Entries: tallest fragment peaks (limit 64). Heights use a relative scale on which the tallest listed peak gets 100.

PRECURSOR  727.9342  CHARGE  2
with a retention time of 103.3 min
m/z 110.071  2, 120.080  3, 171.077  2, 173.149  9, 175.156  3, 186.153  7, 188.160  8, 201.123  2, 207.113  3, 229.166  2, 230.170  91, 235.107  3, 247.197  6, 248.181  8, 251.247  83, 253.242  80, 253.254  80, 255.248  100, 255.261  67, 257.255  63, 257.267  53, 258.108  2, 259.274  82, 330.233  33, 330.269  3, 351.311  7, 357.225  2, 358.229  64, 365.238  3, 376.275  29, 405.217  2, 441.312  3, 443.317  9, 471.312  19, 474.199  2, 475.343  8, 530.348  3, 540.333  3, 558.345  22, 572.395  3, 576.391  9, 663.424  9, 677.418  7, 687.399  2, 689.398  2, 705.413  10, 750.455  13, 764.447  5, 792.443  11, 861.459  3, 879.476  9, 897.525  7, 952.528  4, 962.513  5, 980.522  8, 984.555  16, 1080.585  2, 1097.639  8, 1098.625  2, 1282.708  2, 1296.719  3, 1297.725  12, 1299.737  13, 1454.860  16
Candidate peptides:
1) (+229.16)-QISFSSTVK(+229.16) [99%]
Modifications: a TMT 6/10/11-plex tag on the N-terminus and a TMT 6/10/11-plex tag on K9; Monoisotopic mass: 1453.8546 Da; Backbone bonds with an ion: 8 of 8; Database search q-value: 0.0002; From protein: Vitellogenin domain-containing protein (MGAL_10B060088, A0A8B6F476); Location: 1245-1253; Neutral mass: 1453.854 Da
Matched peaks: 376.28 -> y(1) | 475.34 -> y(2) | 576.39 -> y(3) | 663.42 -> y(4) | 750.46 -> y(5) | 897.53 -> y(6) | 984.56 -> y(7) | 1097.64 -> y(8) | 358.23 -> b(1) | 471.31 -> b(2) | 558.35 -> b(3) | 705.41 -> b(4) | 792.44 -> b(5) | 879.48 -> b(6) | 980.52 -> b(7) | 540.33 -> b(3)-H2O | 687.40 -> b(4)-H2O | 861.46 -> b(6)-H2O | 962.51 -> b(7)-H2O | 330.23 -> a(1) | 443.32 -> a(2) | 530.35 -> a(3) | 677.42 -> a(4) | 764.45 -> a(5) | 952.53 -> a(7) | 1454.86 -> precursor | 120.08 -> imm(F) | 230.17 -> cleaved tag

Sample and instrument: The sample analysed here came from Mytilus galloprovincialis. Cleavage enzyme: trypsin. Measurements were performed with LTQ Orbitrap Elite as the instrument.